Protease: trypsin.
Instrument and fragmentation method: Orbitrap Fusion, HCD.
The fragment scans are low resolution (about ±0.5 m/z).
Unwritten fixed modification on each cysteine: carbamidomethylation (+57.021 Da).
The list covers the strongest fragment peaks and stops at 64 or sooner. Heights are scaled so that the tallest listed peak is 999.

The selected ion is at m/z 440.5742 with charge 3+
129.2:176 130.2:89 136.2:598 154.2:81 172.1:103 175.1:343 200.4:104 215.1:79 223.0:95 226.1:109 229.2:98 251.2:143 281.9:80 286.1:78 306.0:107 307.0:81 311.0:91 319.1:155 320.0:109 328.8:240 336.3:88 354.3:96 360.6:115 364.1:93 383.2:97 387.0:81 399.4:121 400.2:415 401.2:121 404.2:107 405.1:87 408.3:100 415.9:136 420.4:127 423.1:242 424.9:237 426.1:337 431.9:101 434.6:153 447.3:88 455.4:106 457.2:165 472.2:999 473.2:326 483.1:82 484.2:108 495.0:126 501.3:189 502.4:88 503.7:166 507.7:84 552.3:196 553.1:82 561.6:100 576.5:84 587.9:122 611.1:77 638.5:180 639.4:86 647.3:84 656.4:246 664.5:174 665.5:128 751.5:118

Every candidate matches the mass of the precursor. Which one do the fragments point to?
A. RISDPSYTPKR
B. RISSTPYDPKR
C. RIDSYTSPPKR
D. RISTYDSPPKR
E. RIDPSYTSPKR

Candidate A. Matched ions (b and y): 11 for A, 4 for B, 5 for C, 6 for D and 5 for E.

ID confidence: very high
Ion assignments:
| m/z | ion |
|---|---|
| 129.2 | a1 |
| 136.2 | immonium Y |
| 175.1 | y1 |
| 286.1 | y2-17 |
| 328.8 | b6^2 |
| 400.2 | y3 |
| 401.2 | y3+i |
| 424.9 | y7^2 |
| 472.2 | b4 |
| 473.2 | b4+i |
| 501.3 | y4 |
| 656.4 | b6 |
| 664.5 | y5 |